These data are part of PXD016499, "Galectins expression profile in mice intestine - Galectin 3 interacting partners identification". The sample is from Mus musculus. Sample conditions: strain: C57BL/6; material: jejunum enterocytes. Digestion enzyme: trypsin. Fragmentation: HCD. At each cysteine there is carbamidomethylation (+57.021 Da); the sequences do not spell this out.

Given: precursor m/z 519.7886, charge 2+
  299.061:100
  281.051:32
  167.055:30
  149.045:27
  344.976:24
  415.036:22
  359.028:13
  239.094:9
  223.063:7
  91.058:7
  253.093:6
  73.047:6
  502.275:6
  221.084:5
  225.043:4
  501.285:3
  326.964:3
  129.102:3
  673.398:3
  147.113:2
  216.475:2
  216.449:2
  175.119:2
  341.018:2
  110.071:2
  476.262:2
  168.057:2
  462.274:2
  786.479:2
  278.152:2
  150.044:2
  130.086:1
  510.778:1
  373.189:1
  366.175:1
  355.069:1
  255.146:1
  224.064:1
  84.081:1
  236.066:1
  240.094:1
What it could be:
1. DHIKEIQR, 90%
Elemental formula: C44H75N15O14
Theoretical neutral mass: 1037.5618 Da
Precursor error: +0.8 ppm
Matched intensity: 6%
Backbone bonds with an ion: 4 of 7
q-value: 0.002
Neutral mass: 1037.563 Da
Stretches of unproven order: K4-Q7
Fragment annotation:
  299.061:100 (?)
  281.051:32 (?)
  167.055:30 (?)
  149.045:27 (?)
  344.976:24 (?)
  415.036:22 (?)
  359.028:13 (?)
  239.094:9 (?)
  223.063:7 (?)
  91.058:7 (?)
  253.093:6 (b_2)
  73.047:6 (?)
  502.275:6 (?)
  221.084:5 (?)
  225.043:4 (?)
  501.285:3 (?)
  326.964:3 (?)
  129.102:3 (?)
  673.398:3 (y_5)
  147.113:2 (?)
  216.475:2 (?)
  216.449:2 (?)
  175.119:2 (y_1)
  341.018:2 (?)
  110.071:2 (immonium H)
  476.262:2 (b_4-18)
  168.057:2 (?)
  462.274:2 (y_7^2)
  786.479:2 (y_6)
  278.152:2 (?)
  150.044:2 (?)
  130.086:1 (?)
  510.778:1 (parent-18^2)
  373.189:1 (?)
  366.175:1 (b_3)
  355.069:1 (?)
  255.146:1 (?)
  224.064:1 (?)
  84.081:1 (immonium K-17)
  236.066:1 (?)
  240.094:1 (?)